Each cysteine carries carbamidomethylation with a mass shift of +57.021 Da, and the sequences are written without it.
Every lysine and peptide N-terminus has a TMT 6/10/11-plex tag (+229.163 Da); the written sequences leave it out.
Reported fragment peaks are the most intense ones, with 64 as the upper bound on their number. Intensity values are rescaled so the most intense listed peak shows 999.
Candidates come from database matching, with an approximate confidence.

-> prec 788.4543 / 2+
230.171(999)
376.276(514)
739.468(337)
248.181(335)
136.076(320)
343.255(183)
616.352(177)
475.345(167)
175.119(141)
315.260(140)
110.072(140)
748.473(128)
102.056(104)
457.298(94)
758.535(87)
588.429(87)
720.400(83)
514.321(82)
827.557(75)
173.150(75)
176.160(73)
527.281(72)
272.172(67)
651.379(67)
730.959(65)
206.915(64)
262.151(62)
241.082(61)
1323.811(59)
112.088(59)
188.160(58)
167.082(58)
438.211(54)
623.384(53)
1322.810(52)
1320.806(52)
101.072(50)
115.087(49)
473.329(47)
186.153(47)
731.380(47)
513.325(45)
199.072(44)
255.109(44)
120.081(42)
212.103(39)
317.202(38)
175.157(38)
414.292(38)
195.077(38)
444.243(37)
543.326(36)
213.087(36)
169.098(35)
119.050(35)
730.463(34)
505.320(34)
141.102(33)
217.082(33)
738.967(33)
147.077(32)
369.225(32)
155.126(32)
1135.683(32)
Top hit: LNGHS(+79.97)GLIVK (0.99)
Modified residues: phosphorylation on S5 | Elemental formula: C62[13C]8H121N16[15N]2O20P | Error: -0.7 ppm | Backbone bonds with an ion: 8 of 9 | Observed mass: 1574.894 Da | Residues whose order the peaks leave open: G6-L7
Assignments: 230.171 is intact tag, 376.276 is y(1), 739.468 is parent-H3PO4++, 343.255 is b(1), 475.345 is y(2), 315.260 is a(1), 110.072 is Imm-H, 457.298 is b(2), 758.535 is y(5), 588.429 is y(3), 720.400 is b(5)-H3PO4, 514.321 is b(3), 827.557 is y(6)-H3PO4, 651.379 is b(4), 623.384 is a(4), 1135.683 is y(9)-H3PO4

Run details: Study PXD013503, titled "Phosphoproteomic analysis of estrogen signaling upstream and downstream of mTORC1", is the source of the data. The sample comes from Homo sapiens. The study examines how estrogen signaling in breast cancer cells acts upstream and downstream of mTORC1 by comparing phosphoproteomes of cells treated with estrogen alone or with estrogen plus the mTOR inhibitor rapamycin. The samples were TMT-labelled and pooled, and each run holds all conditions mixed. Recorded for this sample: strain: MCF-7; material: cells; mixed conditions: estrogen; estrogen plus rapamycin. Mass spectrometer: Q Exactive.